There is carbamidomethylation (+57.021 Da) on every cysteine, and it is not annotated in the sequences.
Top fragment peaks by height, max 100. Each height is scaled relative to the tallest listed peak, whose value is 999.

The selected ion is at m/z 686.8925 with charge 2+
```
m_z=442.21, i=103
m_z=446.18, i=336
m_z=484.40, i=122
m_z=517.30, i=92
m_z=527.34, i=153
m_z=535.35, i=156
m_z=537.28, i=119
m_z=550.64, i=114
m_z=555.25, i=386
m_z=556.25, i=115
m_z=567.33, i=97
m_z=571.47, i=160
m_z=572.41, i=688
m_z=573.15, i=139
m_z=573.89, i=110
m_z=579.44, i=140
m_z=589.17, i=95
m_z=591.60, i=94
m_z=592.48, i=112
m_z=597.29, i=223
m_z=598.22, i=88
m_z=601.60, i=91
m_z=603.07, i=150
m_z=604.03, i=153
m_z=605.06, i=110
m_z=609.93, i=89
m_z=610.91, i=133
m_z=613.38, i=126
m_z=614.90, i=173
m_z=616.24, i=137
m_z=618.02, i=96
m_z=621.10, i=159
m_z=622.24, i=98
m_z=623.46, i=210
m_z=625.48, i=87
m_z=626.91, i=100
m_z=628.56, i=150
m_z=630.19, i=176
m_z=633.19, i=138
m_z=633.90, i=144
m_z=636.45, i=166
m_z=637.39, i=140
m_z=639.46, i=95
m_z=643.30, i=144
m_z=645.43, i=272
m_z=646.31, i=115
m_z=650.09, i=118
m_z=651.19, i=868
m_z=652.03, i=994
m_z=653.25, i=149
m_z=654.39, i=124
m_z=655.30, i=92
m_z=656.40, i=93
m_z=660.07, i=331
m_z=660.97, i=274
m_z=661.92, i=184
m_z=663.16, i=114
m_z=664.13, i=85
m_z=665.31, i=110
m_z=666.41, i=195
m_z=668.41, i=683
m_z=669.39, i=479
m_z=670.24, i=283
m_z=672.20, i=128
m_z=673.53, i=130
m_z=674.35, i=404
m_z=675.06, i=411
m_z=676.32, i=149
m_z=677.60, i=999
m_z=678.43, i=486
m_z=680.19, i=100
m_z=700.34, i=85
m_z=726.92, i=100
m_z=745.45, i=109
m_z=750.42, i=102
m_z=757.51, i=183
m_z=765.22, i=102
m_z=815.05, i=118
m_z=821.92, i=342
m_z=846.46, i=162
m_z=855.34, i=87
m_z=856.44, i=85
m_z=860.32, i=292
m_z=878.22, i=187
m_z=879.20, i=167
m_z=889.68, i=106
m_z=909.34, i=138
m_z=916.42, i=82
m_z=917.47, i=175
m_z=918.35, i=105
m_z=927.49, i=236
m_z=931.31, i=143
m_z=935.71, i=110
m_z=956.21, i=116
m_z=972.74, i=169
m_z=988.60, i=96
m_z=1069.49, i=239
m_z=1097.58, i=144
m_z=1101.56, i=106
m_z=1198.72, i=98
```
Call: SALLAATDLAGLTR, 0.99
Mods: none
Molecular formula: C59H105N17O20
Calculated monoisotopic mass: 1371.7722 Da
Mass error: -1.3 ppm
Bonds covered: 9 of 13
Labelled peaks:
mz,ion
446.18,y4
517.30,y5
527.34,b6
677.60,precursor-H2O 2+
745.45,y7
846.46,y8
917.47,y9
918.35,y9 isotope
927.49,b10
988.60,y10
1097.58,b12
1101.56,y11
1198.72,b13

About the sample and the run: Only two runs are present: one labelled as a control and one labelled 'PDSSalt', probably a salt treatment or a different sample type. Digestion was done with trypsin. The fragmentation method was CID. Low-resolution MS/MS; allow 0.5 m/z on fragment masses.